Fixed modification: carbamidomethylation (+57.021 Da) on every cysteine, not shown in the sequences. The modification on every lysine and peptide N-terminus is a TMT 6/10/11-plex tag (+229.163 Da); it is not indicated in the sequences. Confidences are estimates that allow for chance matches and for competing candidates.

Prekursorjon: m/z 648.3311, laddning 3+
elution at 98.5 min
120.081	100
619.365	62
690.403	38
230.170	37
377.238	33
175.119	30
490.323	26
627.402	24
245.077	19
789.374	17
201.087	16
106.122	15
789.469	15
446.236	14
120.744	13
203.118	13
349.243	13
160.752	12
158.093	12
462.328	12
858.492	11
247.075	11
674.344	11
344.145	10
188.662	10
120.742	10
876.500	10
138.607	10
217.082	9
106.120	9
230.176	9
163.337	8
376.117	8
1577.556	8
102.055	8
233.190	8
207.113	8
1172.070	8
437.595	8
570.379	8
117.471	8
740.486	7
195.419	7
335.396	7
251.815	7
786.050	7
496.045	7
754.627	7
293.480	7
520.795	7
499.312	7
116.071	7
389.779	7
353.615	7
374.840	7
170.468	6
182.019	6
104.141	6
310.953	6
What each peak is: 175.12 -> y1 | 446.24 -> y4 | 674.34 -> y6 | 789.37 -> y7 | 377.24 -> b1 | 490.32 -> b2 | 619.37 -> b3 | 690.40 -> b4 | 789.47 -> b5 | 876.50 -> b6 | 158.09 -> y1-NH3 | 858.49 -> b6-H2O | 349.24 -> a1 | 462.33 -> a2 | 201.09 -> internal-EA | 217.08 -> internal-DE-CO | 245.08 -> internal-DE | 247.08 -> internal-MD | 344.15 -> internal-DEV | 376.12 -> internal-MDE | 102.06 -> imm E | 120.08 -> imm F | 230.17 -> tag ion
Peptide: FIEAVSFMDEVAAER
Chance of being right: 0.99
Modifications: only the fixed ones
Elemental formula: C84[13C]4H136N19[15N]O27S
Error: +0.3 ppm
Backbone bonds with an ion: 10 of 14
Protein: Protein ELYS homolog (Elys, Q9VWE6)

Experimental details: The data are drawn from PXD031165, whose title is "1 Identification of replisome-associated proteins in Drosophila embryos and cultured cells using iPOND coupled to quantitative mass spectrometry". The biological source of the sample is Drosophila melanogaster. Conditions of this sample: material: whole embryos; time: 3-5 h after egg laying (post-MZT); extract: iPOND streptavidin pull-down of EdU-labelled nascent chromatin; multiplexed conditions: EdU pulse and thymidine chase replicates. Protein cleavage by trypsin. Peptides were fragmented with HCD.